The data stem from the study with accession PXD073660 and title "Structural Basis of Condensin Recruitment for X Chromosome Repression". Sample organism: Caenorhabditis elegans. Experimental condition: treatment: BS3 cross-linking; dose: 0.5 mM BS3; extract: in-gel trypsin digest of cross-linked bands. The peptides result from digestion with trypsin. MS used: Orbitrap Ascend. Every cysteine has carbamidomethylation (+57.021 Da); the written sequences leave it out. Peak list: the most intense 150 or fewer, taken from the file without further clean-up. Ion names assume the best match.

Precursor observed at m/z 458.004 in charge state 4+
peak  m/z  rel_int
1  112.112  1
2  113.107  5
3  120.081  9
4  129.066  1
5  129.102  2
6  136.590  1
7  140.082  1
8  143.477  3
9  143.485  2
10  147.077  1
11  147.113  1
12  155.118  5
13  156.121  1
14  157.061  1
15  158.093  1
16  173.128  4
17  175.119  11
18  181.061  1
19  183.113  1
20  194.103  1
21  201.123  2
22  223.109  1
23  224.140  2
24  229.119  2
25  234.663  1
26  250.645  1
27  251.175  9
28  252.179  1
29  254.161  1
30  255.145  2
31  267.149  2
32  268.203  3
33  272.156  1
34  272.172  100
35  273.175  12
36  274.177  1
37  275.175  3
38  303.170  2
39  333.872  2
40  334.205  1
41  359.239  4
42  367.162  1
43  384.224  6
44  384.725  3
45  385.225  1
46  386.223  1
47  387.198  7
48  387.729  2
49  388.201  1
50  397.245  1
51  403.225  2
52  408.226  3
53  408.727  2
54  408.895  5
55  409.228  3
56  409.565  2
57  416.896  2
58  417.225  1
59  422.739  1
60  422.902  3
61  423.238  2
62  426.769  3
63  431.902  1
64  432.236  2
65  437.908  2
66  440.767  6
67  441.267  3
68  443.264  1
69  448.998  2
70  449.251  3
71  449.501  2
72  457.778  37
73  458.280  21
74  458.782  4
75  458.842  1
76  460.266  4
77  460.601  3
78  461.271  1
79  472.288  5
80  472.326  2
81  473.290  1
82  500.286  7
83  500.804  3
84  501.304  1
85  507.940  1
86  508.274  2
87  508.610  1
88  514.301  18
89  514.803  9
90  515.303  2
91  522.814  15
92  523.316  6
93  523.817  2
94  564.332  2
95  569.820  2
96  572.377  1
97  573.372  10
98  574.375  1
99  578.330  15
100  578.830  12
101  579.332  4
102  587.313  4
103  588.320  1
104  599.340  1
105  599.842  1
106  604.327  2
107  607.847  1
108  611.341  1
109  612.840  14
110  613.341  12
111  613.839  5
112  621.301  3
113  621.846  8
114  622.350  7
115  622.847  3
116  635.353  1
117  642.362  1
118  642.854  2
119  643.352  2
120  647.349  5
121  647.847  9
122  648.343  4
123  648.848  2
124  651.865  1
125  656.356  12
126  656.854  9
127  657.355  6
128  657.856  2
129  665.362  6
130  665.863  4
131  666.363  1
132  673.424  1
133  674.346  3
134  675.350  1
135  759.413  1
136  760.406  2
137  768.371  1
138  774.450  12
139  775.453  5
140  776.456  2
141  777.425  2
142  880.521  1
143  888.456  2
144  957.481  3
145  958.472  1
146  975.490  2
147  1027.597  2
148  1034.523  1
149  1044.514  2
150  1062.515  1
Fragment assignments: 175.119 is y1 +R | 272.172 is y2 +P | 136.590 is y2(2+) | 387.198 is y3 +D | 194.103 is y3(2+) | 500.286 is y4 +I | 250.645 is y4(2+) | 587.313 is y5 +S | 674.346 is y6 +S | 268.203 is b2 +[Delta:H(2)C(2)]-LK | 397.245 is b3 +E | 611.341 is b5 +VD | 384.224 is b6(2+) +R | 880.521 is b7 +I | 440.767 is b7(2+) | 1027.597 is b8 +F | 514.301 is b8(2+) | 578.330 is b9(2+) +Q | 621.846 is b10(2+) +S | 665.362 is b11(2+) +S | 158.093 is y1-NH3 | 254.161 is y2-H2O | 255.145 is y2-NH3 | 251.175 is b2-NH3 | 569.820 is b9-NH3(2+) | 612.840 is b10-H2O(2+) | 656.356 is b11-H2O(2+) | 112.112 is a1 | 173.128 is internal-SI-CO | 183.113 is internal-SI-H2O | 201.123 is internal-SI | 229.119 is internal-EV | 120.081 is F immonium | 252.179 is b2-NH3 13C | 273.175 is y2 13C | 274.177 is y2 13C2 | 384.725 is b6(2+) 13C | 385.225 is b6(2+) 13C2 | 388.201 is y3 13C | 441.267 is b7(2+) 13C | 514.803 is b8(2+) 13C | 515.303 is b8(2+) 13C2 | 578.830 is b9(2+) 13C | 579.332 is b9(2+) 13C2 | 588.320 is y5 13C | 613.341 is b10-H2O(2+) 13C | 613.839 is b10-H2O(2+) 13C2 | 622.350 is b10(2+) 13C | 622.847 is b10(2+) 13C2 | 656.854 is b11-H2O(2+) 13C | 657.355 is b11-H2O(2+) 13C2 | 657.856 is b11-H2O(2+) 13C3 | 665.863 is b11(2+) 13C | 666.363 is b11(2+) 13C2 | 675.350 is y6 13C
Proposed peptides:
* [Delta:H(2)C(2)]-LKEVDRIFQSSIDPR	90%
Mods: an acetaldehyde adduct on the N-terminus | Theoretical neutral mass: 1827.9843 Da | Intensity explained: 56% | Bond coverage: 12 of 14 | Taxon: Caenorhabditis elegans | Order taken from the database: L1-K2, V4-D5